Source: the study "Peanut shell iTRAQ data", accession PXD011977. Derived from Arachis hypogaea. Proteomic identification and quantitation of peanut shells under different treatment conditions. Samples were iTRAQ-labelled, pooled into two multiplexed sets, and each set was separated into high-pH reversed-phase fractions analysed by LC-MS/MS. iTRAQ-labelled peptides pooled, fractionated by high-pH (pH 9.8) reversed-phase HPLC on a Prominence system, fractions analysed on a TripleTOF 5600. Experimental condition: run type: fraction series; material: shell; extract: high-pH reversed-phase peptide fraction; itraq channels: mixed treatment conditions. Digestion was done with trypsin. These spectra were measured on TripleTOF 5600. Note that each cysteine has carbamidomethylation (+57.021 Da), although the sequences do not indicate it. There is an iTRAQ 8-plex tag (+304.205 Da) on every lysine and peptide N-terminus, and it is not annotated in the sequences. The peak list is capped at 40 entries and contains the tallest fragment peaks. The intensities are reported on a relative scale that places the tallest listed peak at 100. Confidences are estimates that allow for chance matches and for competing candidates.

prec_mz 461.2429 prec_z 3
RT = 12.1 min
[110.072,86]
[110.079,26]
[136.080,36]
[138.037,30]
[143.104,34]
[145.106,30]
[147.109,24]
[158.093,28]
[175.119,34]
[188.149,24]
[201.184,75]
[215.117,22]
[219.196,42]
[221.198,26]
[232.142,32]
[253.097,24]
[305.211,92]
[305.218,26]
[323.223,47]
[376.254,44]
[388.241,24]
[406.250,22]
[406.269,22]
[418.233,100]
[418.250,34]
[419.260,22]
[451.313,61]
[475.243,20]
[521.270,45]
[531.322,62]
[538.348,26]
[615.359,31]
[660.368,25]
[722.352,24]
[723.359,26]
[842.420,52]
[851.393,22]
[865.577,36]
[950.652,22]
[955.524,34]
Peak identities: y1 +R = 175.119 | y2 +G = 232.142 | y4 +SV = 418.233 | y5 +I = 531.322 | y6 +E = 660.368 | b4 = 722.352 | b5 +E = 851.393 | y1-NH3 = 158.093 | y2-NH3 = 215.117 | intact tag = 305.211
First choice: TDSNEISVGR
P(correct): 0.99
Monoisotopic mass: 1380.7152 Da | Mass error: -6.0 ppm | Explained intensity: 30% | Bonds covered: 5 of 9 | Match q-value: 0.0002 | Species: Arachis hypogaea | Observed mass: 1380.707 Da